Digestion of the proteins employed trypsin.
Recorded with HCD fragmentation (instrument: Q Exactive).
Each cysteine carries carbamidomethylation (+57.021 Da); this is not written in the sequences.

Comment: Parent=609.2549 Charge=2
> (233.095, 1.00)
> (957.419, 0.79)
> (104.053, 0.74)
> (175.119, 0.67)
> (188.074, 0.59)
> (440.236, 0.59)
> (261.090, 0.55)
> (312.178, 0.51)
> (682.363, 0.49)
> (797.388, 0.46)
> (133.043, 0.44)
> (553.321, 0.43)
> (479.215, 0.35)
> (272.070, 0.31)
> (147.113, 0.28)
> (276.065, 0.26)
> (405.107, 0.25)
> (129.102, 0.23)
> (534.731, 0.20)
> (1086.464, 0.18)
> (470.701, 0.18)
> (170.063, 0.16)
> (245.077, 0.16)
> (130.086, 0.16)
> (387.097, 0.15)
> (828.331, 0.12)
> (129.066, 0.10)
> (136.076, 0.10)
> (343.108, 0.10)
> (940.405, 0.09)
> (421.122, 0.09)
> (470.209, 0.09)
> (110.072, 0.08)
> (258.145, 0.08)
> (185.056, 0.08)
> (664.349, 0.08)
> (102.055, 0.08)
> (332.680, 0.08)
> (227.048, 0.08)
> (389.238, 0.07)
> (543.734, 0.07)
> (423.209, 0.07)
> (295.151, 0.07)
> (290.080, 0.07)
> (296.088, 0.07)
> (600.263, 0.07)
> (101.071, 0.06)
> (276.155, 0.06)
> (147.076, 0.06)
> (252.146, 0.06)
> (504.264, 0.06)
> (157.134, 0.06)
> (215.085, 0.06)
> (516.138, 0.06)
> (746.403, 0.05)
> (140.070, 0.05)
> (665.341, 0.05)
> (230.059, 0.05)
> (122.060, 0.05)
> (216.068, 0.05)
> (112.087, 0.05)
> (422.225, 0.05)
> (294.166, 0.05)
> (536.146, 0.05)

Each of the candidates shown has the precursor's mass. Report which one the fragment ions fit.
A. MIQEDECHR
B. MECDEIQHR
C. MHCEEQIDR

Candidate B: MECDEIQHR. A count of matched b and y ions gives 4 for A, 13 for B and 3 for C.

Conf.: 99%
Fragment ions: y1 at 175.119, y2 at 312.178, y3 at 440.236, y4 at 553.321, y5 at 682.363, y6 at 797.388, y7 at 957.419, y7++ at 479.215, y8 at 1086.464, y8++ at 543.734, b2 at 261.090, b3 at 421.122, b4 at 536.146, y2-H2O at 294.166, y2-NH3 at 295.151, y3-H2O at 422.225, y3-NH3 at 423.209, y5-H2O at 664.349, y5-NH3 at 665.341, y5-H2O++ at 332.680, y7-H2O++ at 470.209, y7-NH3++ at 470.701, y8-H2O++ at 534.731, a2 at 233.095, int DE at 245.077, int EC-H2O at 272.070, int CD at 276.065, int EC at 290.080, int ECD-H2O at 387.097, int ECD at 405.107, immonium Q at 101.071, immonium E at 102.055, immonium M at 104.053, immonium H at 110.072, immonium R-NH3 at 112.087, immonium C(cam) at 133.043